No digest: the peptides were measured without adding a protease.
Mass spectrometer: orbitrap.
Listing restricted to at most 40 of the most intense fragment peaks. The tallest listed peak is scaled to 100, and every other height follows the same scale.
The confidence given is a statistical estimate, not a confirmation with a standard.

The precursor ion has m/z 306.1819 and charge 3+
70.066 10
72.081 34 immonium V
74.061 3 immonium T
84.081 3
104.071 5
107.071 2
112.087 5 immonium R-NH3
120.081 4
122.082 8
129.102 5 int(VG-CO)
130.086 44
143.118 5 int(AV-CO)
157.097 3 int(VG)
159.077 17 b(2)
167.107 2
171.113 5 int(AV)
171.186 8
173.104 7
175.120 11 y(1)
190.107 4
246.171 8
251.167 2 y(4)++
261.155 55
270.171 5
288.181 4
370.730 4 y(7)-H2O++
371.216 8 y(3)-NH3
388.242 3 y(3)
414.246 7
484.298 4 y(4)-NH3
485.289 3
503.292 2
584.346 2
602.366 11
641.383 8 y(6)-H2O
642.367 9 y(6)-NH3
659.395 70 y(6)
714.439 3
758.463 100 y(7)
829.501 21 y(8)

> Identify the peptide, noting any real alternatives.
* SAVGTIGRR (0.99)

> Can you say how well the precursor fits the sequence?
Taking 306.1823 as the calculated m/z, the error equals -1.2 ppm.

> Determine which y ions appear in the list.
y1, y3, y4, y6, y7 and y8.

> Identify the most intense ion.
The identity of the m/z 758.463 peak is y(7): the last 7 residues (VGTIGRR), charge 1+.

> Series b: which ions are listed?
b2.